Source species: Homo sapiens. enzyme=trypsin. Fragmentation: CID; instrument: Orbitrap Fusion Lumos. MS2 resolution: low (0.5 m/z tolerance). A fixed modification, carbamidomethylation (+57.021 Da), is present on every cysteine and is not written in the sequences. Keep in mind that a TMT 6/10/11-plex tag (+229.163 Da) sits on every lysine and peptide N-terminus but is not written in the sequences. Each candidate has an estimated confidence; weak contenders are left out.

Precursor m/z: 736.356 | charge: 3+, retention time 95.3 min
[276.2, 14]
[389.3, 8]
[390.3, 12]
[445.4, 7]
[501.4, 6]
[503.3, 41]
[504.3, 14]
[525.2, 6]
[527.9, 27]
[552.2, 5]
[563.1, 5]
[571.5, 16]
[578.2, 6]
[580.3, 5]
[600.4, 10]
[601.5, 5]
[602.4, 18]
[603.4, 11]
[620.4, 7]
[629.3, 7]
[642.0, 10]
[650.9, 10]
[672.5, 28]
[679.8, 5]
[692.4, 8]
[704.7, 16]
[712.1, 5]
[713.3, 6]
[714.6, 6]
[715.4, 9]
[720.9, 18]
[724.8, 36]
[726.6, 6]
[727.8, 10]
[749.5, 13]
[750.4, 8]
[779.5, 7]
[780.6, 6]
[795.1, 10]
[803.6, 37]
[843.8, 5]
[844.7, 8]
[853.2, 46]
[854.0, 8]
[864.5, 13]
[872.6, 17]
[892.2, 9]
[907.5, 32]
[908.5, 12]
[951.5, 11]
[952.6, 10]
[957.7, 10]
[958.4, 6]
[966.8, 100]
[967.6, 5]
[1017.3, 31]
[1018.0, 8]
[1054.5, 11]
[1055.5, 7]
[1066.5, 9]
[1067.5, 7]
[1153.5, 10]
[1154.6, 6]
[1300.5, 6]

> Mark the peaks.
- 966.8: b15++
- 853.2: b13++
- 503.3: y4+
- 803.6: b12++
- 907.5: b6+
- 1017.3: b16++
- 672.5: b10++
- 527.9: b7++
- 602.4: y5+
- 720.9: b11-H2O++
- 872.6: y15++
- 571.5: b8++
- 276.2: y2+
- 504.3: y4+ M+1
- 864.5: y7+
- 749.5: y6+
- 908.5: b6+ M+1
- 390.3: b5++
- 1054.5: b7+
- 951.5: y8+
- 650.9: y11++
- 1153.5: y10+
- 642.0: y11-H2O++
- 957.7: b15-H2O++
- 1066.5: y9+
- 692.4: b4+
- 750.4: y6+ M+1
- 389.3: y3+
- 1055.5: b7+ M+1
- 779.5: b5+
- 1067.5: y9+ M+1
- 1154.6: y10+ M+1
- 1300.5: y11+
- 578.2: b3+

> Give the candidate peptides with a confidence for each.
1. SFNNSQFSDSDFVNITR - 0.99

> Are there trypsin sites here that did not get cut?
No, none.

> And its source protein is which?
Sacsin (SACS, Q9NZJ4), residues 1524 to 1540.

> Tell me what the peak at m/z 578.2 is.
m/z 578.2, ion b3+, the first 3 residues (SFN), charge 1+.